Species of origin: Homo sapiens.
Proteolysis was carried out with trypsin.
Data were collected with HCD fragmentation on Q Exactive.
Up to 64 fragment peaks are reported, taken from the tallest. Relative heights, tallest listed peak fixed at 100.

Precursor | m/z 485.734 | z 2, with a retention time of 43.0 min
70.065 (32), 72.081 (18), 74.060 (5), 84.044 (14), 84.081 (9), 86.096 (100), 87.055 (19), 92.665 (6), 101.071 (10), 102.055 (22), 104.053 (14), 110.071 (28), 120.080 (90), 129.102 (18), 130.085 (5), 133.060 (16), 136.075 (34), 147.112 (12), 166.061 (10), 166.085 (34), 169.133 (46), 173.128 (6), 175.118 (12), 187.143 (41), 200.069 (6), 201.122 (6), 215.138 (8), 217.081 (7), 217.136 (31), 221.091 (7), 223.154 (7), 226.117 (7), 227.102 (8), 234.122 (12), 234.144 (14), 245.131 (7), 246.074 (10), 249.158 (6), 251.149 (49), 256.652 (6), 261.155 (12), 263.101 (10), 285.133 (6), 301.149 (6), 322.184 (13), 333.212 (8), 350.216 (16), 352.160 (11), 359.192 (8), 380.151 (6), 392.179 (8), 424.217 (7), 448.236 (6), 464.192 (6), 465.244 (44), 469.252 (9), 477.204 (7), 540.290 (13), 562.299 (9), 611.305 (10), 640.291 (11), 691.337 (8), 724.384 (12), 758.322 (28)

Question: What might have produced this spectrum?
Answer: LHVDPENF (confident, 98%)

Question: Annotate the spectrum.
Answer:
ion	m/z
imm(P)	70.065
imm(V)	72.081
imm(E-H2O)	84.044
imm(L/I)	86.096
imm(N)	87.055
imm(E)	102.055
imm(H)	110.071
imm(F)	120.080
y1+	166.085
a2+	223.154
PE internal	227.102
b2+	251.149
y2-NH3+	263.101
b3+	350.216
HVD internal	352.160
b4+	465.244
b5+	562.299
b6+	691.337

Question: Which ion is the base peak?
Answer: Peak m/z 86.096 -> imm(L/I): the immonium ion of leucine or isoleucine.

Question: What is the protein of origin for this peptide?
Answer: Hemoglobin subunit delta (HBD, P02042), residues 97 to 104; it is shared, with other genes numbering 6.

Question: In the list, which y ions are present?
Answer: y1.

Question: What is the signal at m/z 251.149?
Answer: You are looking at b2+ at m/z 251.149, which corresponds to the first 2 residues (LH), charge 1+.